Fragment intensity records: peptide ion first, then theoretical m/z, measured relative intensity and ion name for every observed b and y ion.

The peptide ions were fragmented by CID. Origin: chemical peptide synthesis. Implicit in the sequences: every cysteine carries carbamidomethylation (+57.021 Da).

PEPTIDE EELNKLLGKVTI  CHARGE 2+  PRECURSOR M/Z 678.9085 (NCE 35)
233.150	18	y2
259.092	6	b2
332.218	8	y3
372.177	3	b3
420.745	5	b7++
436.302	3	y8++
460.313	9	y4
486.219	5	b4
493.324	8	y9++
513.303	5	b9++
517.334	51	y5
549.866	44	y10++
562.837	38	b10++
613.361	100	b11++
614.314	24	b5
630.419	35	y6
727.398	18	b6
743.503	25	y7
840.483	38	b7
871.598	10	y8
897.504	8	b8
985.640	14	y9
1025.599	23	b9
1098.724	5	y10
1124.667	22	b10
1225.715	3	b11

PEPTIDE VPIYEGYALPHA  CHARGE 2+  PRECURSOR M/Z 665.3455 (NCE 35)
197.128	2	b2
227.114	6	y2
310.213	5	b3
324.167	27	y3
437.251	11	y4
473.276	6	b4
508.288	11	y5
510.743	2	y9++
567.285	3	y10++
602.318	19	b5
615.811	100	y11++
620.822	22	b11++
671.351	4	y6
728.373	32	y7
822.403	5	b7
857.415	29	y8
893.440	14	b8
1006.524	27	b9
1020.479	43	y9
1103.577	3	b10
1133.563	17	y10
1230.615	2	y11

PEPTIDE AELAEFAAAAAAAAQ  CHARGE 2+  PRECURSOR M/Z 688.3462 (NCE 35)
201.087	3	b2
218.114	11	y2
289.151	12	y3
314.171	6	b3
360.188	24	y4
385.208	6	b4
431.225	49	y5
502.262	85	y6
514.251	32	b5
573.299	72	y7
644.336	51	y8
661.319	29	b6
715.373	29	y9
732.356	39	b7
803.393	85	b8
862.442	45	y10
874.430	100	b9
945.468	80	b10
991.484	11	y11
1016.505	49	b11
1062.521	8	y12
1087.542	35	b12
1158.579	32	b13
1175.605	1	y13
1229.616	43	b14

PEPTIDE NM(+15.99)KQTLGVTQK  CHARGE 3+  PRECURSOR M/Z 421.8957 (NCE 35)
147.113	3	y1
238.147	2	y4++
262.086	6	b2
266.658	4	y5++
275.171	2	y2
310.147	7	b5++
323.200	6	y6++
366.689	40	b6++
373.724	5	y7++
376.219	16	y3
390.181	7	b3
395.200	13	b7++
437.753	2	y8++
444.734	4	b8++
475.287	9	y4
495.258	3	b9++
501.801	29	y9++
518.239	7	b4
532.309	100	y5
559.287	9	b10++
575.318	8	y10++
619.287	7	b5
645.393	7	y6
732.371	2	b6
746.441	2	y7

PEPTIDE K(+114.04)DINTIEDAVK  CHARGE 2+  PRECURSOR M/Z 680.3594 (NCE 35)
246.181	6	y2
317.218	20	y3
343.677	2	b5++
358.172	37	b2
400.219	1	b6++
432.245	29	y4
471.256	46	b3
501.777	1	y9++
522.254	5	b8++
557.772	4	b9++
559.290	3	y10++
561.288	50	y5
585.299	18	b4
607.307	3	b10++
674.372	11	y6
686.347	5	b5
775.420	53	y7
799.431	23	b6
889.463	100	y8
928.473	14	b7
1002.547	100	y9
1043.500	19	b8
1114.537	15	b9
1117.573	25	y10
1213.606	25	b10

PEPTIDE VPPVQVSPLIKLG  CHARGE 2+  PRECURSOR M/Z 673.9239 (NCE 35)
197.128	2	b2
294.181	2	b3
317.218	11	y3
393.250	4	b4
430.302	2	y4
521.308	7	b5
575.863	20	y11++
579.866	2	b11++
620.377	13	b6
624.390	100	y12++
636.408	48	b12++
640.439	9	y6
707.409	6	b7
727.471	12	y7
826.540	7	y8
917.545	7	b9
954.598	8	y9
1030.630	39	b10
1053.667	2	y10
1150.719	45	y11
1158.724	5	b11

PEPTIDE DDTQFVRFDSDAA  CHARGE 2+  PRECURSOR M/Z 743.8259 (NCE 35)
332.109	1	b3
363.151	3	y4
460.167	3	b4
478.178	2	y5
562.754	3	b9++
578.275	2	y10++
606.270	4	b10++
607.236	12	b5
625.246	14	y6
628.799	9	y11++
663.784	35	b11++
686.312	3	y12++
699.302	100	b12++
706.304	26	b6
781.348	37	y7
862.405	21	b7
880.416	13	y8
1009.474	11	b8
1027.484	13	y9
1124.501	17	b9
1155.543	2	y10
1211.533	7	b10
1326.560	9	b11

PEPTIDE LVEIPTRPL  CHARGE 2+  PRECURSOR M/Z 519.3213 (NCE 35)
213.160	14	b2
229.155	5	y2
243.655	2	y4++
292.182	7	y5++
342.202	26	b3
413.245	5	y7++
453.774	15	b8++
455.286	45	b4
462.779	1	y8++
486.303	2	y4
552.339	1	b5
583.356	100	y5
696.440	17	y6
809.488	7	b7
825.483	31	y7
906.541	2	b8

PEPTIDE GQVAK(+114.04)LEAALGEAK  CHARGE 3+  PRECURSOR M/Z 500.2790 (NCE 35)
186.087	17	b2
218.150	5	y2
259.153	2	y5++
285.156	11	b3
330.190	5	y7++
347.193	5	y3
356.193	14	b4
394.711	2	y8++
404.214	66	y4
420.732	16	b7++
451.253	9	y9++
456.251	21	b8++
491.769	23	b9++
517.298	30	y5
548.311	50	b10++
572.322	9	y10++
576.822	4	b11++
588.335	21	y6
598.331	10	b5
607.841	43	y11++
641.344	2	b12++
657.375	100	y12++
659.372	27	y7
676.862	3	b13++
711.415	7	b6
788.415	5	y8
840.457	3	b7
901.499	1	y9
911.495	1	b8
982.532	2	b9

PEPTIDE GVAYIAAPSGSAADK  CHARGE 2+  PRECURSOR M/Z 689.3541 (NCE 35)
228.134	2	b3
262.140	1	y2
391.198	9	b4
402.198	1	y9++
404.214	1	y4
491.246	1	y5
504.282	23	b5
548.267	4	y6
575.319	35	b6
611.309	5	y13++
635.299	1	y7
646.356	61	b7
732.352	100	y8
803.389	57	y9
830.441	1	b9
874.427	72	y10
974.494	1	b11
987.511	22	y11
1045.531	1	b12
1116.568	3	b13
1150.574	3	y12
1231.595	2	b14

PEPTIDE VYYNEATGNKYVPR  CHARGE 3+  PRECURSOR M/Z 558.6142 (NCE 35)
263.139	9	b2
272.172	1	y2
417.235	2	y7++
426.202	2	b3
467.759	1	y8++
503.277	6	y9++
534.303	4	y4
540.245	3	b4
567.799	3	y10++
624.820	11	y11++
652.301	1	b11++
669.288	2	b5
701.836	5	b12++
706.352	100	y12++
787.884	13	y13++

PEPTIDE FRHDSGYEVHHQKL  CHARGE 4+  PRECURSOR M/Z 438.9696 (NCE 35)
132.102	3	y1
221.121	9	b3++
254.485	3	y6+++
260.197	4	y2
263.161	17	y4++
278.635	43	b4++
288.465	2	b7+++
304.177	13	b2
322.151	35	b5++
331.690	11	y5++
350.662	7	b6++
351.854	3	y8+++
364.502	1	b9+++
370.861	7	y9+++
381.224	49	y6++
388.255	7	y3
399.872	3	y10+++
410.188	29	b10+++
432.193	5	b7++
441.236	1	b3
445.746	4	y7++
455.874	4	b11+++
483.901	10	y12+++
496.715	74	b8++
498.560	9	b12+++
525.314	25	y4
527.277	17	y8++
535.934	38	y13+++
541.259	100	b13+++
546.249	16	b9++
556.263	58	b4
599.304	49	y10++
614.778	17	b10++
643.295	1	b5
656.818	14	y11++
662.373	6	y5
683.308	7	b11++
700.316	4	b6
747.337	7	b12++
761.442	2	y6
863.379	2	b7
992.422	4	b8
1091.490	3	b9